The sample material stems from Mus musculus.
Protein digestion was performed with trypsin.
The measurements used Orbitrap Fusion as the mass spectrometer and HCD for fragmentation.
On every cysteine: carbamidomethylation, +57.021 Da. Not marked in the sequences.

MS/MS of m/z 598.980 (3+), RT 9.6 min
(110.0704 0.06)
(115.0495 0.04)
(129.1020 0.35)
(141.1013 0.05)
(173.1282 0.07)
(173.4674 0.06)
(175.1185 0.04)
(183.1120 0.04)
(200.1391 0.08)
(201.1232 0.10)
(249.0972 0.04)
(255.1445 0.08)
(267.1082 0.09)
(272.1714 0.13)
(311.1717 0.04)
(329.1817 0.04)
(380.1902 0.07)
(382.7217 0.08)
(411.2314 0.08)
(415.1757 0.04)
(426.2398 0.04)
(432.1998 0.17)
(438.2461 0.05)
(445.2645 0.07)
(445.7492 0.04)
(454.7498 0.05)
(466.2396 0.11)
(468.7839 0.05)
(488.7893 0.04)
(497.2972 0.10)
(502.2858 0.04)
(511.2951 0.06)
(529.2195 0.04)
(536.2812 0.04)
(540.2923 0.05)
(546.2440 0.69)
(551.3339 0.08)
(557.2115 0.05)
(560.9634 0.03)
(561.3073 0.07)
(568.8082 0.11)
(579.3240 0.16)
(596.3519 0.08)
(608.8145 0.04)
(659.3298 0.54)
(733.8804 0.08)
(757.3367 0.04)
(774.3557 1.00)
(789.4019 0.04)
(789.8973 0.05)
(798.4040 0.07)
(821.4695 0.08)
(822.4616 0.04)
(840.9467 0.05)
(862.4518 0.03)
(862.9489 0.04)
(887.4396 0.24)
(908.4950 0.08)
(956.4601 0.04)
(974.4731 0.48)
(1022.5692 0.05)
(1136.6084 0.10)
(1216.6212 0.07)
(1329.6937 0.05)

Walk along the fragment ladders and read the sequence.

Precursor at m/z 598.980 and 3+, hence neutral mass 1793.918 Da.

y series, read from the C-terminus, starting from water plus a proton (19.018):
y1 175.1185: +156.1007 = R
y2 272.1714: +97.0529 = P
y3 432.1998: +160.0284 = C(+57.02)
y4 546.2440: +114.0442 = N
y5 659.3298: +113.0858 = L/I
y6 774.3557: +115.0259 = D
y7 887.4396: +113.0839 = L/I
y8 974.4731: +87.0335 = S
y? 1216.6212: +242.1481 = a mass that would fit K + N
y? 1329.6937: +113.0725 = L/I
Subtract the last y ion from the whole peptide (MH+): 465.23 = a gap, not read here

Stepping through the b ions from the N-terminus, beginning from a proton (1.007):
b2 200.1391: +199.1318 = a mass that would fit A + K
b3 329.1817: +129.0426 = E
b4 466.2396: +137.0579 = H
b5 579.3240: +113.0844 = L/I
b? 821.4695: +242.1455 = a mass that would fit E + L/I, or K + N
b? 908.4950: +87.0255 = S
b? 1136.6084: +228.1134 = a mass that would fit D + L/I, or E + V

Result: (199.1318 Da)EHL(242.1455 Da)SLDLNCPR, incomplete where a mass is shown. Leu and Ile weigh the same, so both are written L.

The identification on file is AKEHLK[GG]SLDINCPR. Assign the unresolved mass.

199.1318 Da is AK, whose residues add up to 199.132.
242.1455 Da is K[GG], whose residues add up to 242.138.
The whole peptide comes to 1793.921 Da, against 1793.918 measured.

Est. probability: 0.99
Assignments:
ion	m/z
y6	774.3557
y4	546.2440
y5	659.3298
y8	974.4731
y7	887.4396
y3	432.1998
b5	579.3240
y2	272.1714
b4	466.2396
b9^2	568.8082
b9	1136.6084
int(SL)	201.1232
int(EH)	267.1082
b7	908.4950
b6	821.4695
a5	551.3339
y2-NH3	255.1445
y11^2	733.8804
b6^2	411.2314
b2	200.1391
y12^2	798.4040
int(SL-CO)	173.1282
int(EHL)	380.1902
y9	1216.6212
b5-H2O	561.3073
b8^2	511.2951
immonium H	110.0704
b7^2	454.7498
y12-NH3^2	789.8973
y10	1329.6937
a4	438.2461
int(EH-H2O)	249.0972
y4-NH3	529.2195
y9^2	608.8145
y13^2 13C	862.9489
y8-H2O	956.4601
y6-NH3	757.3367
y12-H2O^2	789.4019
b3	329.1817
y3-NH3	415.1757
b7-H2O^2	445.7492
b8-H2O^2	502.2858
b2-NH3	183.1120
b3-H2O	311.1717
y1	175.1185
y13^2	862.4518